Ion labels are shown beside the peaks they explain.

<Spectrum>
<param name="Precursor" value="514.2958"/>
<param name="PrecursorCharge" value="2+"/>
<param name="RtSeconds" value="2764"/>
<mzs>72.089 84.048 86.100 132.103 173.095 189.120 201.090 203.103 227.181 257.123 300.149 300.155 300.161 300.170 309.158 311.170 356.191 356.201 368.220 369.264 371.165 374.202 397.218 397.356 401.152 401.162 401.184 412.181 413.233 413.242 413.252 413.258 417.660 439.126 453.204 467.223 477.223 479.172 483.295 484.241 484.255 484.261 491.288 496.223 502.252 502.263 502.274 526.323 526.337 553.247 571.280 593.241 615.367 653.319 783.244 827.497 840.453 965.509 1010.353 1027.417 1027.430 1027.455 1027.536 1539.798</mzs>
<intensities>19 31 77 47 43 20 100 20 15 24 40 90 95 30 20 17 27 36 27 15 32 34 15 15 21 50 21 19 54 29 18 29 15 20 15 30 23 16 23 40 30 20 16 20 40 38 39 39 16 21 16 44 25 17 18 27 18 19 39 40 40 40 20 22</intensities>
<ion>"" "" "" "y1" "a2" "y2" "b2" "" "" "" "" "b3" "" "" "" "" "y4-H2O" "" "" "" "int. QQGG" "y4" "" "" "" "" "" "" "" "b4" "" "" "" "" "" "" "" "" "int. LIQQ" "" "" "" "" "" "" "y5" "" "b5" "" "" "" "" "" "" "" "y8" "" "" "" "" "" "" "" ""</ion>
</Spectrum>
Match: AEVLIQQGGL (99%)
Calculated mass: 1026.5710 Da; Mass error: +5.9 ppm; Bonds covered: 7 of 9; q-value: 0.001; Organism: Homo sapiens; Residues whose order the peaks leave open: A1-E2, Q7-G8

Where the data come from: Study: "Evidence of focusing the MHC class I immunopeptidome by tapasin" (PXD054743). The material is from Homo sapiens. Sample conditions: strain: LCL 721.220; material: B-lymphoblast cell line; genotype: HLA-B*44:05 with tapasin; extract: MHC class I immunoaffinity purified peptides, acid eluted; fraction: 6. Undigested sample; no protease applied. Instrument = TripleTOF 5600.